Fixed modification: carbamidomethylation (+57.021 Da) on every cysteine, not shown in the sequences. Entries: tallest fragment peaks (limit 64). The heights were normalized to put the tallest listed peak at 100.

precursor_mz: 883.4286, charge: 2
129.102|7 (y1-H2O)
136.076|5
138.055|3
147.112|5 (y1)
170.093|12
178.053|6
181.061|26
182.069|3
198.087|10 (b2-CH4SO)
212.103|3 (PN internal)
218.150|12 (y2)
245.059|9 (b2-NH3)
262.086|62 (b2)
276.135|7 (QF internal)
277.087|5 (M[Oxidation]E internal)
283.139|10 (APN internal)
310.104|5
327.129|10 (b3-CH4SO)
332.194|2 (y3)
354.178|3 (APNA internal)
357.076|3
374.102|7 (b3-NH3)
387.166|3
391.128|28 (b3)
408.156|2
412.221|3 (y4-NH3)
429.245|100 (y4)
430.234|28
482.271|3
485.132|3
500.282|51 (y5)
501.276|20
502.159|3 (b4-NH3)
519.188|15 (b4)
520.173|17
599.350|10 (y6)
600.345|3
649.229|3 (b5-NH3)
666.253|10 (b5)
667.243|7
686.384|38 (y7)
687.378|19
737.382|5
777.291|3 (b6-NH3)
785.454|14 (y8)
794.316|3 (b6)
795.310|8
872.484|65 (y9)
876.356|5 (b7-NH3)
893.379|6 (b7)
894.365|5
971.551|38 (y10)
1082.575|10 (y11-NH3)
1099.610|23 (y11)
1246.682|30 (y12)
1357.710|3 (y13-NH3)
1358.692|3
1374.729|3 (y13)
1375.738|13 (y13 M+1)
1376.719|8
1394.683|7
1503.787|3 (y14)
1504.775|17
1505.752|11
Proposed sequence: NM[Oxidation]EQFQVSVSVAPNAK at M+1
How sure: 80%
Competing matches: NM[Oxidation]EQ[Deamidated]FQVSVSVAPNAK, probability 10%
Taxon: Homo sapiens | Measured neutral mass: 1764.843 Da (M+1 peak)

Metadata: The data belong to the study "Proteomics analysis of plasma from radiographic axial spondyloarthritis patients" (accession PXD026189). The sample originates from Homo sapiens. Experimental condition: material: depleted plasma; time: baseline; treatment: none (pre-treatment); clinical group: axial spondyloarthritis, non-responder. The digesting enzyme was trypsin. Instrument used: Q Exactive HF.